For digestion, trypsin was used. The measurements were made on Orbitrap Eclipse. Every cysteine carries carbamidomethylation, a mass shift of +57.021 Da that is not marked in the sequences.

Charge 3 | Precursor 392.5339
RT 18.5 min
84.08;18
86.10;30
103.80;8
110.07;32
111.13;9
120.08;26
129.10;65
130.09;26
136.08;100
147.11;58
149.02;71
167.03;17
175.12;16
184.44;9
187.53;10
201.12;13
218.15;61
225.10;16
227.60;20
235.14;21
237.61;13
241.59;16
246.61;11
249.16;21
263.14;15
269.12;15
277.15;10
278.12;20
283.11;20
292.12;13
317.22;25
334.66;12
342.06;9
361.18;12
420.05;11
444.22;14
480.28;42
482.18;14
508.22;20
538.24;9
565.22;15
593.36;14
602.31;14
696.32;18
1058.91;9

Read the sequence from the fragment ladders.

The precursor sits at m/z 392.5339 with charge 3+, so the neutral mass is 1174.580 Da.

From a start of water plus a proton (19.018), the y ions read from the C-terminal end:
y1 147.11: +128.09 = K
y2 218.15: +71.04 = A
y3 317.22: +99.07 = V
y4 480.28: +163.06 = Y
y5 593.36: +113.08 = L/I
The gap from the last y ion to the whole peptide (MH+) is 582.23, which corresponds to an unread stretch

For the b series, read from the N-terminus and start from a proton (1.007):
b(n) 482.18: +481.17 = an unread stretch
b(n) 696.32: +214.14 = maybe L/I + T; order not shown

b 482.18 plus y 593.36 differs from the neutral mass plus two protons by 101.05 = T

The steps fix [gap 481.17]TLYVAK, where a mass stands for residues that they leave open. Mass does not tell L from I, so L stands for either.

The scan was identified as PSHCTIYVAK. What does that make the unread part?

PSHC(+57.02) weighs 481.174, for the gap of 481.17.
Total: 1174.580 Da calculated, 1174.580 Da from the precursor.

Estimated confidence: 99%
Fragment assignments: y1 (147.11), y2 (218.15), y3 (317.22), y4 (480.28), y5 (593.36), b4 (482.18), b4++ (241.59), b5++ (292.12), b6 (696.32), y1-H2O (129.10), y1-NH3 (130.09), y2-NH3 (201.12), b5-H2O (565.22), b5-H2O++ (283.11), int(SH) (225.10), int(YV-CO) (235.14), int(IY-CO) (249.16), int(YV) (263.14), int(IY) (277.15), imm(K-NH3) (84.08), imm(L/I) (86.10), imm(H) (110.07), imm(Y) (136.08)